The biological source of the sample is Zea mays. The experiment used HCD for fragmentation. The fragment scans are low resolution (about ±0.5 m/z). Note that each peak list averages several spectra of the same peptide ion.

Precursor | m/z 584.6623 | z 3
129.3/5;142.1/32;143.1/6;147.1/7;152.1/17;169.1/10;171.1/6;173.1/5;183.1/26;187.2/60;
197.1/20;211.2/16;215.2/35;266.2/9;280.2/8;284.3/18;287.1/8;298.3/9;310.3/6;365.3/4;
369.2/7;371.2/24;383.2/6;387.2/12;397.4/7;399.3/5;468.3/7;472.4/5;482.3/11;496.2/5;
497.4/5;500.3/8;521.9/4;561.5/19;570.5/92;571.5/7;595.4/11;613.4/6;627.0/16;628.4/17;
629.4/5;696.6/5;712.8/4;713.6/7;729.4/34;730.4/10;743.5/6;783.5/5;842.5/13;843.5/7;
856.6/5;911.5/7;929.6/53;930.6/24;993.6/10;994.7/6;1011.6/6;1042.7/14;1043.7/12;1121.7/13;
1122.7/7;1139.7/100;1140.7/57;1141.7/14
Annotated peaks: 147.1 y1 +K | 284.3 y2 +H | 397.4 y3 +L | 468.3 y4 +A | 628.4 y5 +C[Carbamidomethyl] | 729.4 y6 +T | 365.3 y6^2+ | 842.5 y7 +L | 929.6 y8 +S | 1042.7 y9 +L | 521.9 y9^2+ | 1139.7 y10 +P | 570.5 y10^2+ | 627.0 y11^2+ +I | 215.2 b2 +LT | 500.3 b5 +LGD | 613.4 b6 +I | 266.2 y2-18 | 911.5 y8-18 | 1121.7 y10-18 | 561.5 y10-18^2+ | 197.1 b2-18 | 310.3 b3-18 | 482.3 b5-18 | 595.4 b6-18 | 187.2 a2 | 472.4 a5 | 629.4 y5 isotope | 730.4 y6 isotope | 843.5 y7 isotope | 930.6 y8 isotope | 1043.7 y9 isotope | 1122.7 y10-18 isotope | 1140.7 y10 isotope
Peptide: LTLGDIPLSLTC[Carbamidomethyl]ALHK (0.99)
Modified residues: carbamidomethylation on C12
Calculated mass: 1750.9651 Da
Share of listed intensity explained: 71%
Bonds covered: 12 of 15
Stretches of unproven order: L1-T2, L3-D5